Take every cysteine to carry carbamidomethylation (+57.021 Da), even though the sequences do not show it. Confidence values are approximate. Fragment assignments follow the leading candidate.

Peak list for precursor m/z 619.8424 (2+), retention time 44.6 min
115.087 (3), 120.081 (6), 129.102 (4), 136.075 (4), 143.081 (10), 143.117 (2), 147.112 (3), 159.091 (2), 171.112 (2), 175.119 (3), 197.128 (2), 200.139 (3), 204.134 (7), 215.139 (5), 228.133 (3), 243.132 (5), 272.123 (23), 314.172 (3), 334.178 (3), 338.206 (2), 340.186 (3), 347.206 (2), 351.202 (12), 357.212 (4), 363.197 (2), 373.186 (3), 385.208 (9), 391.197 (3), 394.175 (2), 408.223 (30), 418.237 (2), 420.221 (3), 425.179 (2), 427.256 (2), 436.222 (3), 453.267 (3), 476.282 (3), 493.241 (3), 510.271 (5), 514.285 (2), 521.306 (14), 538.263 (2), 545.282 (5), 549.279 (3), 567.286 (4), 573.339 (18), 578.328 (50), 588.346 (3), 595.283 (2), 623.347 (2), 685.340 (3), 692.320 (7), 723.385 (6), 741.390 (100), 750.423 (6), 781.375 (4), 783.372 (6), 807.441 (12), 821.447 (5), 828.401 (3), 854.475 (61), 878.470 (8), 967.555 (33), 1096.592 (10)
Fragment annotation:
115.087 → a2
120.081 → imm. F
129.102 → y1-18
136.075 → imm. Y
143.081 → b2
143.117 → internal-GL-28
147.112 → y1
171.112 → internal-GL
204.134 → y2
215.139 → internal-EL-28
228.133 → internal-GLG
243.132 → internal-EL
272.123 → b3
314.172 → internal-AEL
334.178 → y3-17
351.202 → y3
357.212 → a4
385.208 → b4
391.197 → y4-17
408.223 → y4
427.256 → internal-AELL
521.306 → y5
578.328 → y6
741.390 → y7
854.475 → y8
967.555 → y9
1096.592 → y10
Shortlist: {"AAELLYGLGFGK": "99%"}
Chemical formula: C59H91N13O16 | Calculated monoisotopic mass: 1237.6707 Da | Explained intensity: 73% | Neutral mass: 1237.670 Da | Stretches of unproven order: none

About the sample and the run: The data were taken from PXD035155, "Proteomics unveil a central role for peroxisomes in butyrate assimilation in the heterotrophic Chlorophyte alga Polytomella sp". Sample source (organism): Polytomella sp. SAG 198.80. Sample conditions: strain: SAG 198.80; material: cells; medium: HBP medium with butyrate (1 gC/L); time: exponential growth phase. The protein sample was treated with trypsin for digestion. Spectra from Q Exactive HF.